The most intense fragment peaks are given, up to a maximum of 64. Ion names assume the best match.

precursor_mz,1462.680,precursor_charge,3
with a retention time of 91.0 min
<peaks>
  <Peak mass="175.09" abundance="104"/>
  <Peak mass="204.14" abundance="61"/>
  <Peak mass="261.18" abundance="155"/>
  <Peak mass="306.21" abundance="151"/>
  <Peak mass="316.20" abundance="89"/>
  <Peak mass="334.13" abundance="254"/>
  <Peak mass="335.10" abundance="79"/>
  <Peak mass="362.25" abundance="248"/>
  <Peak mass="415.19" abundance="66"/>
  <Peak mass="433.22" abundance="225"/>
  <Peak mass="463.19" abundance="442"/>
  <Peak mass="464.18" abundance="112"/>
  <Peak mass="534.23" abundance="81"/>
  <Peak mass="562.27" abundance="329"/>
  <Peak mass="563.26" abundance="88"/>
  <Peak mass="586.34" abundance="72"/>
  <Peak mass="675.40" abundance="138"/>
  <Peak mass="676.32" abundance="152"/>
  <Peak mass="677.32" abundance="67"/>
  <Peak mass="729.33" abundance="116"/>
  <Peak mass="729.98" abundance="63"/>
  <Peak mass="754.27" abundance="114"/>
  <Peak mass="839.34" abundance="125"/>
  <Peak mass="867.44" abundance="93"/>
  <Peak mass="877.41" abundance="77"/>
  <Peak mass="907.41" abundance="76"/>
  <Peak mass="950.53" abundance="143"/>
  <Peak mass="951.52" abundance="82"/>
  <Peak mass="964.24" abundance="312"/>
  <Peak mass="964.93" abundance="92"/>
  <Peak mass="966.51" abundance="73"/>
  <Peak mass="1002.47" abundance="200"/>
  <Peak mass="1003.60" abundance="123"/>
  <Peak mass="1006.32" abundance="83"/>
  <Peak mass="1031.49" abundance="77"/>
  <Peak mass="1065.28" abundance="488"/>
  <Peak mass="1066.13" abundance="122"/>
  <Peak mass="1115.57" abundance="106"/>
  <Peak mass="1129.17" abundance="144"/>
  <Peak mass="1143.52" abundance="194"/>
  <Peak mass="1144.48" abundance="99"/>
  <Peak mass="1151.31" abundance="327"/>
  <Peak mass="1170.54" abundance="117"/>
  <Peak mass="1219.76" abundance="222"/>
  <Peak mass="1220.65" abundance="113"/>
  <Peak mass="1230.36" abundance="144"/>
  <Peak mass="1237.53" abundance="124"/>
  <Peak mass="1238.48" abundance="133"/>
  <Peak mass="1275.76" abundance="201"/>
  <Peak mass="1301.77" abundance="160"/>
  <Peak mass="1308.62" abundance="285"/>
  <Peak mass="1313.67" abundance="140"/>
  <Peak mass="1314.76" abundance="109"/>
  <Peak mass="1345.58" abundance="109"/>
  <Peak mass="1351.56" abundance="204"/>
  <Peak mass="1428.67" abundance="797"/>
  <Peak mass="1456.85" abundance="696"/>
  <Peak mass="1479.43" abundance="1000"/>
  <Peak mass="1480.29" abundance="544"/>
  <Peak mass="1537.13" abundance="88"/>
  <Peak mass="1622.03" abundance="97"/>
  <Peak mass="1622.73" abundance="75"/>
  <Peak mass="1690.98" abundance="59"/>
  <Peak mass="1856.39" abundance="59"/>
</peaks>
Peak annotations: 204.14 y(2)+; 261.18 y(3)+; 306.21 a(2)+; 316.20 b(2)-H2O+; 334.13 b(2)+; 362.25 y(4)+; 415.19 y(5)-H2O+; 433.22 y(5)+; 463.19 b(3)+; 464.18 b(3)+ 13C; 534.23 a(4)+; 562.27 y(6)+ or b(4)+; 675.40 b(5)+; 676.32 y(7)+; 677.32 y(7)+ 13C; 729.33 y(13)++; 839.34 y(8)+; 877.41 b(7)+; 907.41 y(16)++; 964.24 y(17)++; 1002.47 y(9)+; 1003.60 y(9)+ 13C; 1006.32 b(8)+; 1065.28 y(19)++; 1115.57 a(9)+; 1129.17 b(20)++; 1143.52 b(9)+; 1144.48 b(9)+ 13C; 1151.31 y(21)++; 1170.54 y(11)-H2O+ or y(32)+++; 1219.76 y(22)++; 1230.36 b(22)++; 1237.53 b(32)+++ or y(34)+++; 1308.62 y(36)+++; 1313.67 b(11)+; 1314.76 b(11)+ 13C; 1351.56 y(24)++ or y(37)+++; 1428.67 b(12)+; 1479.43 y(27)++; 1537.13 y(28)++; 1622.03 y(30)++
Sequence: FWEVISDEHGIDPTGTYHGDSDLQLDRISVYYNEATGGK at M+1, 0.85
Modified residues: none | Bonds covered: 21 of 38 | From protein: Tubulin beta chain (TUBB, P07437) | Protein positions: 20-58 | Species: Homo sapiens | Observed mass: 4385.018 Da (M+1 peak) | Order not fixed by the main ion series: F1-W2, V4-I5, S6-D7, G10-I11, P13-Y17, G19-D20, S21-D22, Q24-D26, R27-V30, N33-E34, G38-K39

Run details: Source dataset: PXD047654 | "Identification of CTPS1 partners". In terms of species, the sample is from Homo sapiens. The sample: strain: HEK293T; material: cells; extract: GFP-Trap immunoprecipitate, on-bead tryptic digest. Digestion enzyme: trypsin. Spectra were acquired by HCD fragmentation; the instrument was Orbitrap Fusion. Fragment m/z values are accurate only to about 0.5.